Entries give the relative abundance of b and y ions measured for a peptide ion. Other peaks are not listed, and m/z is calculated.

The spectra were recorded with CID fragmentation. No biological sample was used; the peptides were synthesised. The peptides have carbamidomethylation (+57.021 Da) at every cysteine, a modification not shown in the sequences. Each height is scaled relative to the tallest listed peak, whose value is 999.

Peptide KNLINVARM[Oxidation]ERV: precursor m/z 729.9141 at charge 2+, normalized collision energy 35
243.15	34	b2
274.19	132	y2
356.23	38	b3
403.23	55	y3
455.29	31	b8 2+
469.31	53	b4
550.27	68	y4
552.30	25	y9 2+
583.36	93	b5
593.32	42	b10 2+
665.87	256	y11 2+
671.37	999	b11 2+
682.42	68	b6
706.37	84	y5
753.46	26	b7
777.40	10	y6
876.47	37	y7
909.56	150	b8
990.51	21	y8
1056.60	30	b9
1103.60	10	y9
1185.64	168	b10
1216.68	10	y10
1330.73	22	y11
1341.74	6	b11

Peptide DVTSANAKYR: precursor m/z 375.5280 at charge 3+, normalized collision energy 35
175.12	7	y1
215.10	372	b2
233.64	3	y3 2+
269.16	5	y4 2+
316.15	35	b3
326.18	8	y5 2+
338.18	19	y2
361.70	44	y6 2+
394.20	2	b8 2+
403.18	4	b4
405.22	276	y7 2+
455.74	999	y8 2+
466.28	5	y3
474.22	2	b5
505.27	4	y9 2+
537.31	2	y4
588.26	1	b6
651.36	1	y5
722.39	1	y6
809.43	1	y7

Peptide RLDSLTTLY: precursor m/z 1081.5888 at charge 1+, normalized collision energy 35
385.22	999	b3
396.21	2	y3
472.25	99	b4
497.26	4	y4
585.34	89	b5
610.34	3	y5
686.38	89	b6
697.38	5	y6
787.43	268	b7
812.40	18	y7
900.51	621	b8
925.49	3	y8

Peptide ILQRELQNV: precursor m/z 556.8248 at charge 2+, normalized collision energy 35
227.18	266	b2
232.13	229	y2
256.17	1	b4 2+
355.23	41	b3
360.19	171	y3
377.23	19	b6 2+
441.26	130	b7 2+
443.74	112	y7 2+
473.27	50	y4
498.29	999	b8 2+
500.28	60	y8 2+
511.34	99	b4
602.31	21	y5
640.38	81	b5
753.46	392	b6
758.42	94	y6
881.52	618	b7
886.47	228	y7
995.56	18	b8
999.56	10	y8

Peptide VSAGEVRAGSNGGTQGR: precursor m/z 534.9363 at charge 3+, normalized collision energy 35
175.12	2	y1
187.11	60	b2
231.13	2	y4 2+
232.14	4	y2
258.14	10	b3
288.15	1	y6 2+
315.17	10	b4
345.17	12	y7 2+
350.19	6	b7 2+
360.20	11	y3
388.69	6	y8 2+
414.22	8	b9 2+
417.20	5	y9 2+
444.21	36	b5
452.72	11	y10 2+
457.74	8	b10 2+
461.25	25	y4
514.76	28	b11 2+
518.27	28	y5
530.77	10	y11 2+
543.27	7	b12 2+
543.28	7	b6
571.78	24	b13 2+
575.29	26	y6
580.30	201	y12 2+
622.30	4	b14 2+
644.82	38	y13 2+
673.33	302	y14 2+
686.33	4	b15 2+
689.33	10	y7
708.85	999	y15 2+
752.37	310	y16 2+
770.42	3	b8
776.36	5	y8
827.44	7	b9
833.39	3	y9
904.42	3	y10
914.47	4	b10
1028.51	1	b11

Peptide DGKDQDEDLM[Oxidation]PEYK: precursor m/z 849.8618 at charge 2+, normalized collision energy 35
301.15	36	b3
310.18	233	y2
416.18	132	b4
439.22	22	y3
452.17	4	b8 2+
456.21	1	y7 2+
536.27	924	y4
544.24	89	b5
578.25	3	y9 2+
582.23	4	b10 2+
630.76	8	b11 2+
642.28	41	y10 2+
659.26	296	b6
683.31	215	y5
695.28	12	b12 2+
699.79	10	y11 2+
763.84	209	y12 2+
776.81	15	b13 2+
788.31	131	b7
792.35	999	y13 2+
796.39	463	y6
903.33	329	b8
911.42	203	y7
1016.42	144	b9
1040.46	399	y8
1155.49	222	y9
1163.45	553	b10
1260.50	7	b11
1283.55	134	y10
1389.55	166	b12
1398.57	326	y11
1526.67	1	y12
1552.61	62	b13
1583.69	1	y13

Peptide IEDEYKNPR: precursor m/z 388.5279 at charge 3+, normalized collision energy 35
175.12	13	y1
193.61	2	y3 2+
243.13	77	b2
257.66	5	y4 2+
272.17	26	y2
339.19	272	y5 2+
358.16	23	b3
403.71	26	y6 2+
446.71	1	b7 2+
461.22	654	y7 2+
487.20	41	b4
495.23	1	b8 2+
514.31	9	y4
525.75	999	y8 2+
650.27	7	b5
677.37	9	y5
778.36	3	b6
806.42	1	y6
892.40	1	b7
921.44	1	y7

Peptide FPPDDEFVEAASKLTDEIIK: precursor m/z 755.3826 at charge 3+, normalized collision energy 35
245.13	529	b2
260.20	53	y2
309.18	7	y5 2+
342.18	19	b3
373.28	77	y3
416.24	15	y7 2+
457.21	96	b4
480.29	34	y8 2+
502.32	999	y4
523.81	117	y9 2+
559.33	87	y10 2+
572.24	134	b5
594.85	174	y11 2+
617.35	95	y5
659.37	146	y12 2+
701.28	152	b6
717.33	95	b13 2+
718.40	282	y6
773.87	58	b14 2+
782.44	136	y14 2+
824.40	120	b15 2+
831.48	428	y7
846.96	477	y15 2+
848.35	153	b7
881.91	504	b16 2+
904.47	425	y16 2+
947.41	100	b8
959.58	97	y8
961.98	463	y17 2+
1002.98	220	b18 2+
1046.61	270	y9
1059.04	280	y19 2+
1059.52	354	b19 2+
1076.46	126	b9
1117.65	67	y10
1147.49	75	b10
1188.68	67	y11
1218.53	75	b11
1305.56	53	b12
1317.73	80	y12
1416.79	23	y13
1433.66	9	b13
1563.86	9	y14
1647.79	19	b15
1692.91	2	y15
1807.93	2	y16

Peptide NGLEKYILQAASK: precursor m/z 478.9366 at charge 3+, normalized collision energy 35
147.11	44	y1
153.09	2	y3 2+
172.07	63	b2
234.14	70	y2
252.64	59	y5 2+
285.16	264	b3
305.18	108	y3
309.18	134	y6 2+
353.18	28	b6 2+
365.73	97	y7 2+
376.22	382	y4
409.72	124	b7 2+
414.20	133	b4
447.26	164	y8 2+
466.27	289	b8 2+
504.28	600	y5
511.31	129	y9 2+
530.30	159	b9 2+
542.29	69	b5
565.81	113	b10 2+
575.83	999	y10 2+
601.33	115	b11 2+
617.36	772	y6
632.37	431	y11 2+
644.85	106	b12 2+
660.88	332	y12 2+
705.36	231	b6
730.45	63	y7
818.44	152	b7
893.51	15	y8
931.52	33	b8
1021.60	1	y9
1059.58	1	b9
1150.65	1	y10

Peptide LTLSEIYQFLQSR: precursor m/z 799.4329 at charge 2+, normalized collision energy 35
262.15	68	y2
328.22	17	b3
390.21	155	y3
415.26	76	b4
471.25	64	y7 2+
503.29	154	y4
544.30	89	b5
635.82	47	y10 2+
650.36	229	y5
657.38	130	b6
692.37	552	y11 2+
778.42	388	y6
820.45	36	b7
941.48	999	y7
948.50	97	b8
1054.57	588	y8
1095.57	66	b9
1183.61	239	y9
1208.66	97	b10
1270.64	164	y10
1336.71	208	b11
1383.73	35	y11
1423.75	38	b12

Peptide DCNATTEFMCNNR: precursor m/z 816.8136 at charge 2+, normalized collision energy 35
276.06	126	b2
289.16	66	y2
390.11	60	b3
403.20	241	y3
421.18	5	y6 2+
461.14	420	b4
485.70	58	y7 2+
536.22	15	y8 2+
562.19	289	b5
563.24	979	y4
586.74	55	y9 2+
622.26	75	y10 2+
663.24	110	b6
679.28	137	y11 2+
694.28	958	y5
759.30	307	y12 2+
792.28	286	b7
841.34	999	y6
939.35	303	b8
970.39	506	y7
1070.39	304	b9
1071.43	824	y8
1172.48	628	y9
1230.42	184	b10
1243.52	206	y10
1344.47	38	b11
1357.56	236	y11